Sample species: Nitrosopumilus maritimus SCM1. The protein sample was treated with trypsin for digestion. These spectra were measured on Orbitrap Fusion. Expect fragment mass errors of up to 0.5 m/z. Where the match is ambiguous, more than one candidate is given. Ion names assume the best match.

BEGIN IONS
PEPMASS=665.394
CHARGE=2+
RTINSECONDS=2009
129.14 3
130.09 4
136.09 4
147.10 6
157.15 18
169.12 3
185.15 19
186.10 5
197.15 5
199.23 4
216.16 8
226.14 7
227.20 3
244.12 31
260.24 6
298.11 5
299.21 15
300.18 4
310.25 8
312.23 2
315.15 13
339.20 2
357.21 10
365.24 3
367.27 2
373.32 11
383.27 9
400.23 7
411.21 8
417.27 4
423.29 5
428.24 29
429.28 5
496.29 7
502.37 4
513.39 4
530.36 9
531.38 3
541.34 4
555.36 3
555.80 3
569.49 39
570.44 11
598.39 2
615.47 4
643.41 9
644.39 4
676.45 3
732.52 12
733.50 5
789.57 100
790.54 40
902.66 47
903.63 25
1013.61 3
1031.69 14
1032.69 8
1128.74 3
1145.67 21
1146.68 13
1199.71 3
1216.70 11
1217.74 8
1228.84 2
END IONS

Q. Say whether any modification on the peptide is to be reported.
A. None.

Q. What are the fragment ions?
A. 789.57 [y7], 902.66 [y8], 790.54 [y7 isotope], 569.49 [y5], 428.24 [b4], 903.63 [y8 isotope], 1145.67 [y10], 185.15 [b2], 157.15 [a2], 299.21 [b3], 1031.69 [y9], 1146.68 [y10 isotope], 732.52 [y6], 373.32 [y3], 1216.70 [y11], 570.44 [y5 isotope], 411.21 [b4-NH3], 1217.74 [y11 isotope], 1032.69 [y9 isotope], 400.23 [a4], 260.24 [y2], 147.10 [y1], 429.28 [b4 isotope], 541.34 [b5], 136.09 [imm. Y], 513.39 [a5], 130.09 [y1-NH3], 1013.61 [y9-H2O], 1199.71 [y11-NH3], 1128.74 [y10-NH3], 129.14 [y1-H2O], 598.39 [b6]

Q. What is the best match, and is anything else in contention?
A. IANEIGYPVLLK
Chance of being right: 0.99

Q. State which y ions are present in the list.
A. y1, y2, y3, y5, y6, y7, y8, y9, y10 and y11.